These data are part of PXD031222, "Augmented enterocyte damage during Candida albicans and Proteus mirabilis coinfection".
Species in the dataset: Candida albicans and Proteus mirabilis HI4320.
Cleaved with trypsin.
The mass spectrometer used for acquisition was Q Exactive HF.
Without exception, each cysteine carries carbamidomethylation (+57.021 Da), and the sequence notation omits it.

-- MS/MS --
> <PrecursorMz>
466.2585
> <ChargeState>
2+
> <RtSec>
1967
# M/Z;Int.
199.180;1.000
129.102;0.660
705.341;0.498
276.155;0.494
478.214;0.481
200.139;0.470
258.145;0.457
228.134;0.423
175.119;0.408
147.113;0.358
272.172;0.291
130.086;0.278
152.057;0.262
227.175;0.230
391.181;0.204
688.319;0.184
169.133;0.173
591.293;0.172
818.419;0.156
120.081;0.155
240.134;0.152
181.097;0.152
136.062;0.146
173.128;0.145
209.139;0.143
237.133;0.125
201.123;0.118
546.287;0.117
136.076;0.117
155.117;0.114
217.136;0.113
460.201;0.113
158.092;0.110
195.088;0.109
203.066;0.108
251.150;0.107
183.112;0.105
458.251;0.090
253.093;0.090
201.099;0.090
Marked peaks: 129.102 = y1-H2O+, 130.086 = y1-NH3+, 147.113 = y1+, 173.128 = LS-CO internal, 183.112 = LS-H2O internal, 199.180 = a2+, 200.139 = IN-CO internal, 201.123 = LS internal, 203.066 = SD internal, 227.175 = b2+, 228.134 = IN internal, 258.145 = y2-H2O+, 276.155 = y2+, 391.181 = y3+, 460.201 = y4-H2O+, 478.214 = y4+, 591.293 = y5+, 688.319 = y6-NH3+, 705.341 = y6+, 818.419 = y7+
Peptide call: IINLSDEK (confidence 99%)
Elemental formula: C40H70N10O15; Error: +0.3 ppm; Matched intensity: 68%; Cleavages seen: 7 of 7